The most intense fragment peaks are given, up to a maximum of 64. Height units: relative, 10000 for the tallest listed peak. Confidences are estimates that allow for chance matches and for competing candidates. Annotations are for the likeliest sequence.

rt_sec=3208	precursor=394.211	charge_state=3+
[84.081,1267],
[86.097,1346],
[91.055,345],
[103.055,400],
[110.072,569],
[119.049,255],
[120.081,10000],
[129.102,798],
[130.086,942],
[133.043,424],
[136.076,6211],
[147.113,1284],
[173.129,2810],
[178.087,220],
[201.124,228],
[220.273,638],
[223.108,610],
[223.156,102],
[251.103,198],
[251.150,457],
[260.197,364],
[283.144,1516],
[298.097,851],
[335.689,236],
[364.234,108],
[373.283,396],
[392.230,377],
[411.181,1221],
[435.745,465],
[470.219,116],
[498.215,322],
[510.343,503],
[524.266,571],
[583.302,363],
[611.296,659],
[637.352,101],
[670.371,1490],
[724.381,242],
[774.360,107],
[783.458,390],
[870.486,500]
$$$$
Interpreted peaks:
| m/z | ion |
|---|---|
| 84.081 | immonium K-NH3 |
| 86.097 | immonium L/I |
| 110.072 | immonium H |
| 120.081 | immonium F |
| 129.102 | y(1)-H2O |
| 130.086 | y(1)-NH3 |
| 133.043 | immonium C(cam) |
| 136.076 | immonium Y |
| 147.113 | y(1) |
| 173.129 | internal SL-CO |
| 201.124 | internal SL |
| 223.108 | internal YS-CO |
| 223.156 | internal HL-CO |
| 251.103 | internal YS |
| 251.150 | internal HL |
| 260.197 | y(2) |
| 283.144 | a(2) |
| 298.097 | internal C(+57.02)H |
| 335.689 | y(5)(2+) |
| 364.234 | internal HLL |
| 373.283 | y(3) |
| 392.230 | y(6)(2+) |
| 411.181 | internal LC(+57.02)H |
| 435.745 | y(7)(2+) |
| 498.215 | internal SLC(+57.02)H |
| 510.343 | y(4) |
| 524.266 | internal LC(+57.02)HL |
| 670.371 | y(5) |
| 783.458 | y(6) |
| 870.486 | y(7) |
Best candidate: FYSLC(+57.02)HLLK (prob. 99%)
Mods: carbamidomethylation on C5
Monoisotopic mass: 1179.6111 Da
Share of listed intensity explained: 91%
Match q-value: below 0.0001
Protein match: Salivary glue protein Sgs-5 (Sgs5, P07701)
Protein positions: 137-145
Precursor neutral mass: 1179.611 Da
Order not fixed by the main ion series: F1-Y2

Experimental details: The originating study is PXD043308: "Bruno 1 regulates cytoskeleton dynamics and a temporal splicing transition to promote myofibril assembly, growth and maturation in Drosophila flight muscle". This sample is of Drosophila melanogaster origin. Peptides were generated by digestion with trypsin. The fragmentation method was HCD, and the measurements were made on Q Exactive HF.